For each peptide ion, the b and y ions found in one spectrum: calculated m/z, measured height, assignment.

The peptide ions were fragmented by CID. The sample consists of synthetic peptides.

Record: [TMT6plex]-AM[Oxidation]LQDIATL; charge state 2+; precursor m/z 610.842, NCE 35
  233.15 <35.0> (y2)
  304.19 <25.0> (y3)
  532.30 <20.0> (y5)
  561.33 <5.0> (b3)
  689.39 <10.0> (b4)
  804.41 <15.0> (b5)
  917.50 <70.0> (b6)
  988.53 <100.0> (b7)

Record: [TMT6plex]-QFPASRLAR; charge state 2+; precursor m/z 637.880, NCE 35
  358.23 <85.7> (b1)
  359.24 <28.6> (y3)
  458.76 <42.8> (b6++)
  505.30 <100.0> (b2)
  515.34 <42.8> (y4)
  550.82 <57.1> (b8++)
  602.37 <100.0> (y5)
  673.41 <14.3> (y6)
  760.42 <14.3> (b5)
  770.46 <71.4> (y7)
  916.52 <28.6> (b6)
  917.53 <57.1> (y8)
  1100.64 <85.7> (b8)

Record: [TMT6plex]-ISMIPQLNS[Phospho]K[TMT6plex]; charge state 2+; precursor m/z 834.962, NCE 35
  343.25 <11.0> (b1)
  376.28 <22.0> (y1)
  430.29 <9.0> (b2)
  498.26 <1.0> (y6++)
  543.27 <8.0> (y2)
  561.33 <37.0> (b3)
  620.32 <1.0> (y8++)
  657.32 <3.0> (y3)
  663.84 <2.0> (y9++)
  674.41 <100.0> (b4)
  770.40 <18.0> (y4)
  771.46 <18.0> (b5)
  898.46 <24.0> (y5)
  899.52 <8.0> (b6)
  995.51 <52.0> (y6)
  1012.61 <8.0> (b7)
  1108.60 <4.0> (y7)
  1126.65 <6.0> (b8)
  1239.64 <3.0> (y8)
  1293.65 <2.0> (b9)
  1326.67 <8.0> (y9)

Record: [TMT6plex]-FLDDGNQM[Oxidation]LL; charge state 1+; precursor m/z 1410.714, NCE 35
  490.32 <6.0> (b2)
  605.35 <45.0> (b3)
  720.38 <100.0> (b4)
  777.40 <5.0> (b5)
  891.44 <19.0> (b6)
  1019.50 <45.0> (b7)
  1034.48 <4.0> (y9)
  1166.53 <33.0> (b8)
  1279.62 <62.0> (b9)

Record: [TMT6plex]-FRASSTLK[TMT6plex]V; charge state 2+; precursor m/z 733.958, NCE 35
  345.24 <4.0> (y4++)
  377.24 <4.0> (b1)
  388.76 <1.0> (y5++)
  475.34 <13.0> (y2)
  496.79 <1.0> (b7++)
  533.34 <10.0> (b2)
  545.84 <4.0> (y8++)
  588.43 <8.0> (y3)
  604.38 <3.0> (b3)
  675.42 <100.0> (b8++)
  689.48 <8.0> (y4)
  691.41 <2.0> (b4)
  776.51 <5.0> (y5)
  778.44 <2.0> (b5)
  863.54 <10.0> (y6)
  879.49 <3.0> (b6)
  934.58 <22.0> (y7)
  992.57 <8.0> (b7)
  1090.68 <2.0> (y8)

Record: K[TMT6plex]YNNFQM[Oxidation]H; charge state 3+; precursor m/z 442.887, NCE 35
  261.17 <1.0> (b2++)
  289.62 <3.0> (y4++)
  303.11 <4.0> (y2)
  318.19 <5.0> (b3++)
  346.64 <7.0> (y5++)
  375.21 <10.0> (b4++)
  403.67 <15.0> (y6++)
  431.17 <100.0> (y3)
  448.75 <1.0> (b5++)
  512.77 <1.0> (b6++)
  521.33 <14.0> (b2)
  578.24 <11.0> (y4)
  586.29 <1.0> (b7++)
  635.37 <3.0> (b3)
  692.28 <5.0> (y5)
  749.41 <1.0> (b4)

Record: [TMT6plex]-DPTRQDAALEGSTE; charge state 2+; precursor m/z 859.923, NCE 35
  345.20 <61.0> (b1)
  442.25 <1.0> (b2)
  507.26 <5.0> (b7++)
  522.20 <3.0> (y5)
  543.30 <9.0> (b3)
  599.32 <20.0> (b9++)
  635.29 <4.0> (y6)
  663.85 <74.0> (b10++)
  692.36 <16.0> (b11++)
  699.40 <3.0> (b4)
  706.33 <1.0> (y7)
  735.87 <29.0> (b12++)
  777.36 <26.0> (y8)
  786.40 <23.0> (b13++)
  827.46 <8.0> (b5)
  942.48 <33.0> (b6)
  1013.52 <6.0> (b7)
  1020.45 <1.0> (y10)
  1084.56 <8.0> (b8)
  1176.55 <1.0> (y11)
  1197.64 <12.0> (b9)
  1326.69 <7.0> (b10)
  1374.65 <100.0> (y13)
  1383.71 <3.0> (b11)
  1470.74 <2.0> (b12)

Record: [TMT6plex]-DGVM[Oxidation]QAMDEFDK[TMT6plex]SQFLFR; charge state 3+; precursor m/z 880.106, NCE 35
  577.85 <71.4> (y7++)
  708.90 <28.6> (y9++)
  773.42 <100.0> (y10++)
  830.93 <14.3> (y11++)
  847.42 <28.6> (b6)
  1028.99 <28.6> (b14++)
  1093.49 <28.6> (b8)
  1147.56 <14.3> (y17++)
  1232.60 <14.3> (b17++)
  1484.62 <14.3> (b11)

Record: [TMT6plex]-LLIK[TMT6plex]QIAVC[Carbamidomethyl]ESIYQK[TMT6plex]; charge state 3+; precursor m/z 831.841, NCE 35
  343.25 <19.0> (b1)
  376.28 <33.0> (y1)
  434.26 <1.0> (y5++)
  456.34 <13.0> (b2)
  463.84 <13.0> (b4++)
  504.33 <29.0> (y2)
  527.87 <57.0> (b5++)
  569.42 <14.0> (b3)
  578.80 <3.0> (y7++)
  584.42 <76.0> (b6++)
  619.93 <100.0> (b7++)
  628.33 <6.0> (y8++)
  663.85 <4.0> (y9++)
  667.40 <88.0> (y3)
  669.47 <55.0> (b8++)
  720.39 <4.0> (y10++)
  749.48 <49.0> (b9++)
  780.48 <28.0> (y4)
  784.42 <6.0> (y11++)
  814.00 <53.0> (b10++)
  857.52 <71.0> (b11++)
  867.51 <40.0> (y5)
  914.06 <38.0> (b12++)
  926.68 <3.0> (b4)
  963.05 <14.0> (y12++)
  995.59 <41.0> (b13++)
  996.56 <25.0> (y6)
  1019.59 <17.0> (y13++)
  1054.74 <5.0> (b5)
  1059.62 <28.0> (b14++)
  1076.13 <17.0> (y14++)
  1156.59 <43.0> (y7)
  1167.82 <22.0> (b6)
  1238.86 <7.0> (b7)
  1255.66 <25.0> (y8)
  1326.69 <23.0> (y9)
  1337.93 <10.0> (b8)
  1439.78 <6.0> (y10)
  1497.96 <2.0> (b9)
  1567.84 <3.0> (y11)
  1827.12 <1.0> (b12)

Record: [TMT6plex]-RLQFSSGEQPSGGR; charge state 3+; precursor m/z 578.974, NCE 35
  175.12 <3.0> (y1)
  193.64 <2.0> (b1++)
  232.14 <1.0> (y2)
  237.13 <6.0> (y5++)
  250.18 <2.0> (b2++)
  289.16 <5.0> (y3)
  301.16 <1.0> (y6++)
  314.21 <6.0> (b3++)
  365.68 <1.0> (y7++)
  376.19 <13.0> (y4)
  386.27 <4.0> (b1)
  387.74 <6.0> (b4++)
  431.26 <10.0> (b5++)
  437.70 <2.0> (y9++)
  473.25 <100.0> (y5)
  474.78 <33.0> (b6++)
  481.22 <1.0> (y10++)
  499.36 <5.0> (b2)
  503.29 <20.0> (b7++)
  567.81 <60.0> (b8++)
  601.31 <31.0> (y6)
  618.78 <16.0> (y12++)
  627.41 <4.0> (b3)
  631.84 <80.0> (b9++)
  680.36 <4.0> (b10++)
  723.88 <15.0> (b11++)
  730.35 <7.0> (y7)
  752.39 <10.0> (b12++)
  774.48 <3.0> (b4)
  780.90 <25.0> (b13++)
  787.37 <14.0> (y8)
  861.51 <2.0> (b5)
  874.40 <12.0> (y9)
  948.55 <2.0> (b6)
  961.43 <9.0> (y10)
  1005.57 <3.0> (b7)
  1108.50 <4.0> (y11)
  1134.61 <9.0> (b8)
  1262.67 <4.0> (b9)

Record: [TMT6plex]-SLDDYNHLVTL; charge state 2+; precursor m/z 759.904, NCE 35
  537.76 <24.0> (b7++)
  545.31 <6.0> (b3)
  582.36 <1.0> (y5)
  594.30 <63.0> (b8++)
  643.83 <100.0> (b9++)
  660.34 <10.0> (b4)
  694.36 <33.0> (b10++)
  823.40 <1.0> (b5)
  859.47 <4.0> (y7)
  937.45 <6.0> (b6)
  974.49 <3.0> (y8)
  1074.51 <3.0> (b7)

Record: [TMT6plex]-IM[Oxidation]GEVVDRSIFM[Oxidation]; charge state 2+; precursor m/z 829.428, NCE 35
  669.34 <100.0> (y5)
  673.37 <33.3> (b10++)
  746.91 <100.0> (b11++)
  775.42 <33.3> (b5)
  989.52 <100.0> (b7)

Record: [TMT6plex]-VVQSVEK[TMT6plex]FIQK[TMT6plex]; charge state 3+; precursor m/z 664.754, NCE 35
  329.24 <23.0> (b1)
  376.28 <19.0> (y1)
  428.31 <15.0> (b2)
  504.33 <30.0> (y2)
  556.37 <13.0> (b3)
  561.38 <58.0> (y5++)
  614.89 <44.0> (b7++)
  617.42 <28.0> (y3)
  625.90 <15.0> (y6++)
  643.40 <10.0> (b4)
  675.43 <8.0> (y7++)
  688.42 <31.0> (b8++)
  718.95 <33.0> (y8++)
  742.47 <7.0> (b5)
  744.96 <42.0> (b9++)
  764.49 <22.0> (y4)
  782.98 <34.0> (y9++)
  808.99 <32.0> (b10++)
  832.51 <100.0> (y10++)
  871.51 <20.0> (b6)
  1121.74 <3.0> (y5)
  1228.77 <1.0> (b7)
  1250.79 <2.0> (y6)
  1436.89 <1.0> (y8)
  1488.92 <2.0> (b9)

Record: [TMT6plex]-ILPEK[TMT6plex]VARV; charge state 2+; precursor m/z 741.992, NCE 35
  343.25 <52.0> (b1)
  345.22 <3.0> (y3)
  401.28 <3.0> (y5++)
  444.29 <2.0> (y4)
  456.34 <51.0> (b2)
  514.33 <13.0> (y7++)
  520.35 <3.0> (b5++)
  553.39 <2.0> (b3)
  569.88 <6.0> (b6++)
  570.87 <17.0> (y8++)
  605.40 <11.0> (b7++)
  682.43 <26.0> (b4)
  683.45 <78.0> (b8++)
  801.55 <27.0> (y5)
  930.59 <3.0> (y6)
  1027.65 <100.0> (y7)
  1039.69 <3.0> (b5)
  1138.76 <3.0> (b6)
  1140.73 <60.0> (y8)
  1209.80 <4.0> (b7)